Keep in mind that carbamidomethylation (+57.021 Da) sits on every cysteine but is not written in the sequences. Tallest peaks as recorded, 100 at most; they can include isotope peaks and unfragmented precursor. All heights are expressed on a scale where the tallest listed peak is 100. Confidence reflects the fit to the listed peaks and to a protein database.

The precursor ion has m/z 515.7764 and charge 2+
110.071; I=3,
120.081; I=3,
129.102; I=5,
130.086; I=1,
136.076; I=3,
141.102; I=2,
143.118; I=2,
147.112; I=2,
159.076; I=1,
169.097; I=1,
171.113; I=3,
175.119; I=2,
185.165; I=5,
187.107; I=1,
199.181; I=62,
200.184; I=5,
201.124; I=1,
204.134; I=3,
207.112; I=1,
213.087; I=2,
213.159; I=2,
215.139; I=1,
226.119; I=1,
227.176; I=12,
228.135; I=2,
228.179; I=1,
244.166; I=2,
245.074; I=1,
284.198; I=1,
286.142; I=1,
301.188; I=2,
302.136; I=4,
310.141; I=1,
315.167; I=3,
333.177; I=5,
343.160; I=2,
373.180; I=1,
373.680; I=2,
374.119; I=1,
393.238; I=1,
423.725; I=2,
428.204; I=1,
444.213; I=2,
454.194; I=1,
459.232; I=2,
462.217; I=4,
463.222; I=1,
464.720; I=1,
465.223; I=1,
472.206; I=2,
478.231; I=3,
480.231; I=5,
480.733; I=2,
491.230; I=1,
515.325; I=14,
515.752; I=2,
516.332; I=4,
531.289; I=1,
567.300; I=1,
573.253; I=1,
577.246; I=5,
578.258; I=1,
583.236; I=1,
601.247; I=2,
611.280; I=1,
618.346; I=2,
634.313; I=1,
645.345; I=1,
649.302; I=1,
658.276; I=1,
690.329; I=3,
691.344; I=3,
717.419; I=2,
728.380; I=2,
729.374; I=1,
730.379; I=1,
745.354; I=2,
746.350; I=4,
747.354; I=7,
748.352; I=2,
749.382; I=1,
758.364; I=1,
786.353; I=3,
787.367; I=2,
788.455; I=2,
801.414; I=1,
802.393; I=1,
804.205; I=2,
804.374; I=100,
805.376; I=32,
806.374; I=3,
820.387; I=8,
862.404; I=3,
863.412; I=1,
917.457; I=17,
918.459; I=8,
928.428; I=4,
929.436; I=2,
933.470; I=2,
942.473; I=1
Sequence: IIGGLDEEGK
Chance of being right: 99%
Monoisotopic mass: 1029.5342 Da | Mass error: +3.9 ppm | Matched intensity: 67% | Backbone bonds with an ion: 9 of 9 | Taxon: Mus musculus | Peptide ends: one end was not made by the enzyme
Fragment matches: 804.374 y8, 199.181 a2, 805.376 y8 M+1, 917.457 y9, 227.176 b2, 918.459 y9 M+1, 747.354 y7, 200.184 a2 M+1, 577.246 y5, 333.177 y3, 129.102 y1-18, 462.217 y4, 806.374 y8 M+2, 204.134 y2, 315.167 y3-18, 171.113 internal IG, 690.329 y6, 147.112 y1, 143.118 internal IG-28, 748.352 y7 M+1, 343.160 internal GGLD, 459.232 y9^2, 228.135 internal IGG, 444.213 y4-18, 286.142 internal GLD, 284.198 b3, 228.179 b2 M+1, 130.086 y1-17, 374.119 internal DEE, 463.222 y4 M+1, 187.107 y2-17

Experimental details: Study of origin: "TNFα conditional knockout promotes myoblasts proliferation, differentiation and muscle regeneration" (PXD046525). Organism: Mus musculus. Sample conditions: material: primary myoblasts; genotype: floxed control (Tnf flox); time: 2 days differentiation; extract: cytoplasmic protein fraction. The digest was prepared with trypsin. Spectra were acquired by HCD fragmentation; the instrument was Orbitrap Exploris 480.